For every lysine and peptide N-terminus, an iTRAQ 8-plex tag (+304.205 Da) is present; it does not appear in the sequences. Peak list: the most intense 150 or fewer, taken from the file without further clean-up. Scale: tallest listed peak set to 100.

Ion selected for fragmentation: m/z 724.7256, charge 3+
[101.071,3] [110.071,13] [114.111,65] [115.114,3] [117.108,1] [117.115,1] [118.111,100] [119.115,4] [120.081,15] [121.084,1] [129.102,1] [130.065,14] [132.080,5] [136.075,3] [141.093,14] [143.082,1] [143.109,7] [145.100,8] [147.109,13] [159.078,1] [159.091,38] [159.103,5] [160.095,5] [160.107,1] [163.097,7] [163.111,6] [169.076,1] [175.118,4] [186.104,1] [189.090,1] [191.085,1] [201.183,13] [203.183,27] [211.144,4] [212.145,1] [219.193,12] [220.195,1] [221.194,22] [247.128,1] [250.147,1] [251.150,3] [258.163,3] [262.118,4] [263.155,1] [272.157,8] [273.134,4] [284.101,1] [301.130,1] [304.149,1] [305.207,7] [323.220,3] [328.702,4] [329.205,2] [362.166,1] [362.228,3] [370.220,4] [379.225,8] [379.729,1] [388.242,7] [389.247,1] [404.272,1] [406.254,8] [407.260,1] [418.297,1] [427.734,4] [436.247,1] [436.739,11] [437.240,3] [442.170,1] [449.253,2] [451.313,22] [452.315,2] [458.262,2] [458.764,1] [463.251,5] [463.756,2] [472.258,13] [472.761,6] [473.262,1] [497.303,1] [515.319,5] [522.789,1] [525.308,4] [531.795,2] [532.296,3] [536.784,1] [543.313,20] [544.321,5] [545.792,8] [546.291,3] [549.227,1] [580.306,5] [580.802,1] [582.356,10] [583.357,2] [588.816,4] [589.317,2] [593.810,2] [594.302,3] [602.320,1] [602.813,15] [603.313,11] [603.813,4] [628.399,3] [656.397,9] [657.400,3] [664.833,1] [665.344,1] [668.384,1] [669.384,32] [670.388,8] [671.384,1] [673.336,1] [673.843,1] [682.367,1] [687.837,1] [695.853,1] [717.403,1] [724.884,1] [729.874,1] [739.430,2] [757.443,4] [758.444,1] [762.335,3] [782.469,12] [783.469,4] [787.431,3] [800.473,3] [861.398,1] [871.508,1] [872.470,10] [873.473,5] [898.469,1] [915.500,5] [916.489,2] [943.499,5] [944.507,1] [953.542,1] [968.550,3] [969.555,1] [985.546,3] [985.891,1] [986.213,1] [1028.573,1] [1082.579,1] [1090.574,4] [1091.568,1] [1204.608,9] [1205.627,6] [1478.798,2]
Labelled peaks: 451.313: y1; 582.356: y2; 669.384: y3; 782.469: y4; 968.550: y5; 1082.579: y6; 406.254: b1; 543.313: b2; 272.157: b2²⁺; 656.397: b3; 328.702: b3²⁺; 757.443: b4; 379.225: b4²⁺; 872.470: b5; 436.739: b5²⁺; 943.499: b6; 472.258: b6²⁺; 1090.574: b7; 545.792: b7²⁺; 1204.608: b8; 602.813: b8²⁺; 695.853: b9²⁺; 525.308: b2-H2O; 263.155: b2-H2O²⁺; 739.430: b4-H2O; 370.220: b4-H2O²⁺; 427.734: b5-H2O²⁺; 463.251: b6-H2O²⁺; 536.784: b7-H2O²⁺; 593.810: b8-H2O²⁺; 594.302: b8-NH3²⁺; 515.319: a2; 628.399: a3; 262.118: internal FN; 110.071: H immonium; 159.091: W immonium; 114.111: reporter ion; 115.114: reporter ion; 117.108: reporter ion; 117.115: reporter ion; 118.111: reporter ion; 119.115: reporter ion; 160.095: W immonium 13C; 329.205: b3²⁺ 13C; 379.729: b4²⁺ 13C; 407.260: b1 13C; 437.240: b5²⁺ 13C; 452.315: y1 13C; 463.756: b6-H2O²⁺ 13C; 472.761: b6²⁺ 13C; 473.262: b6²⁺ 13C2; 544.321: b2 13C; 546.291: b7²⁺ 13C; 583.357: y2 13C; 603.313: b8²⁺ 13C; 603.813: b8²⁺ 13C2; 657.400: b3 13C; 670.388: y3 13C; 758.444: b4 13C; 783.469: y4 13C; 873.473: b5 13C; 944.507: b6 13C; 969.555: y5 13C; 1091.568: b7 13C
Proposed peptide: THITN(deam)AFNWLSMK, secure, 99%
Formula: C85[13C]14H154N24[15N]2O26S
Theoretical neutral mass: 2171.1659 Da
Precursor error: -5.0 ppm

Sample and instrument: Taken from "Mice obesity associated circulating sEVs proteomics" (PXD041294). Recorded for this sample: organism: Mus musculus; strain: C57BL/6; material: circulating small extracellular vesicles from blood; extract: ultracentrifugation-purified small extracellular vesicles, tryptic peptides; diet: control diet and high fat diet samples mixed (iTRAQ). Digestion of the proteins employed trypsin. Recorded on Q Exactive.